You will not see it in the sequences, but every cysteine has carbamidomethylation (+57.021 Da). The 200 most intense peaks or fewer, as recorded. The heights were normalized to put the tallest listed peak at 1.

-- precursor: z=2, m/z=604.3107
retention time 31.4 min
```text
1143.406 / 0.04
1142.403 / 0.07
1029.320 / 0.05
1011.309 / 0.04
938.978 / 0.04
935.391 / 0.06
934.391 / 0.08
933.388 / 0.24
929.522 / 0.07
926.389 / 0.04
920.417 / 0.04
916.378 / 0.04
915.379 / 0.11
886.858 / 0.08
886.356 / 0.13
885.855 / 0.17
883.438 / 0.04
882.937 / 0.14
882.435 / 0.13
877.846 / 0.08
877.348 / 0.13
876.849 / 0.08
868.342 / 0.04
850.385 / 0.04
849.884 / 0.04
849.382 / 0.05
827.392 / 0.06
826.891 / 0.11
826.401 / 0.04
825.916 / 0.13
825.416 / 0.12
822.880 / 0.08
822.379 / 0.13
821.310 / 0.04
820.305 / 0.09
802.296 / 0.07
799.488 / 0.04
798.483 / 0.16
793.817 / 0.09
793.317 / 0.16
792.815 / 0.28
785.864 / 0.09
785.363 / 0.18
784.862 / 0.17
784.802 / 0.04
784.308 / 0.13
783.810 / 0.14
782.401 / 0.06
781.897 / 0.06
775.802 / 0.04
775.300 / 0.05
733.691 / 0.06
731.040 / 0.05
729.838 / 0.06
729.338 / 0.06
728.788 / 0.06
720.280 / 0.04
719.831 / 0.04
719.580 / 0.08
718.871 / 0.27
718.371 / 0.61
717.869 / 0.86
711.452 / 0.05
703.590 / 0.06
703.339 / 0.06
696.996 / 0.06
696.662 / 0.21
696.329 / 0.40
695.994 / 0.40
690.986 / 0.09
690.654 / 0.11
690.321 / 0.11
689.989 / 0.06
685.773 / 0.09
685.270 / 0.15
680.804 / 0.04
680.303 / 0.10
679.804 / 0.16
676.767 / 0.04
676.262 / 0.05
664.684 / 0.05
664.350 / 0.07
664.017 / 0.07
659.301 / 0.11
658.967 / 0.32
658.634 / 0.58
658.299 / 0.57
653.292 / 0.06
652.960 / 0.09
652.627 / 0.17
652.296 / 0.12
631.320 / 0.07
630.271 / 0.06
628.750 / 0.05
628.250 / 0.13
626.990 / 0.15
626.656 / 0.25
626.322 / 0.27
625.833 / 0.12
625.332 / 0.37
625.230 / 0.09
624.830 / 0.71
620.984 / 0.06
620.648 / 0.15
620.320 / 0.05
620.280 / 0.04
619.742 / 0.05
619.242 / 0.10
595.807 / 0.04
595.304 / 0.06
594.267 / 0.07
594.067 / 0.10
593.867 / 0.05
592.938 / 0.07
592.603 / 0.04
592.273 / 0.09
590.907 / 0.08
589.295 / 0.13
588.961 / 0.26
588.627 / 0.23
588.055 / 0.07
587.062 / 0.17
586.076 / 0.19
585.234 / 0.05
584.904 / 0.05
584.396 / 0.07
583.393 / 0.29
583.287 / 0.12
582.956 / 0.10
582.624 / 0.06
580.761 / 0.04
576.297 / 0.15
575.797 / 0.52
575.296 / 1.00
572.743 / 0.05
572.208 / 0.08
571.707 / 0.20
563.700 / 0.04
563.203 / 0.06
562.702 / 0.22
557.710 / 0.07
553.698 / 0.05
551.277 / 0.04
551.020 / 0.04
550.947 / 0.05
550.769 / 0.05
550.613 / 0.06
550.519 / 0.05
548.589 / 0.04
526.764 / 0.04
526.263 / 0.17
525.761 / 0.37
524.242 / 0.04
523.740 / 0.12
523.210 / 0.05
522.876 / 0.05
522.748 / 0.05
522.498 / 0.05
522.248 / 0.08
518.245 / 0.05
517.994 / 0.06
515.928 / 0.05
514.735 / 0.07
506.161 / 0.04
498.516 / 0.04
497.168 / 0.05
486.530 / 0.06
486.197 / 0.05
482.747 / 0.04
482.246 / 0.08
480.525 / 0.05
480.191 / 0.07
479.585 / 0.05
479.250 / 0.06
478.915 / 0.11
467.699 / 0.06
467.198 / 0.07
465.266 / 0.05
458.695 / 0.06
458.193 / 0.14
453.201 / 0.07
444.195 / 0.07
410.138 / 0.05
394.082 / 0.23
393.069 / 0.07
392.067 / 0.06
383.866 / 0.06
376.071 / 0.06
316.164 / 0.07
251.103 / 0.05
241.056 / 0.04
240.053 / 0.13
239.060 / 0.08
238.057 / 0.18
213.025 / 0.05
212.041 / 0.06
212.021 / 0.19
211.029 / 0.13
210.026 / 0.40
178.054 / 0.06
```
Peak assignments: a2 = 251.10; b3 = 410.14; y8++ = 465.27; b4 = 497.17; y5 = 583.39; y5 iso1 = 584.40; precursor-H2O++ = 595.30; precursor-H2O++ iso1 = 595.81; b5 = 625.23; y6 = 711.45; y7 = 798.48; y7 iso1 = 799.49; b8 = 920.42; y8 = 929.52
Proposed peptides: {"DYMSQPVVLR": "90%"}
Modifications: none
Formula: C53H86N14O16S
Calculated mass: 1206.6067 Da
Share of listed intensity explained: 5%
Cleavages seen: 5 of 9
Precursor neutral mass: 1206.607 Da

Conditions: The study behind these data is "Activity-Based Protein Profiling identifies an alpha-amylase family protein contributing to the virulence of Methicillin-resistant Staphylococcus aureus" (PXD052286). The sample was sourced from Staphylococcus aureus. Conditions of this sample: strain: USA300 JE2; material: cells; medium: tryptic soy agar with 100 mM MgCl2; time: 24 h growth; extract: streptavidin enrichment of probe-labelled proteins. The peptides result from digestion with trypsin. The measurements used LTQ Orbitrap as the mass spectrometer and CID for fragmentation.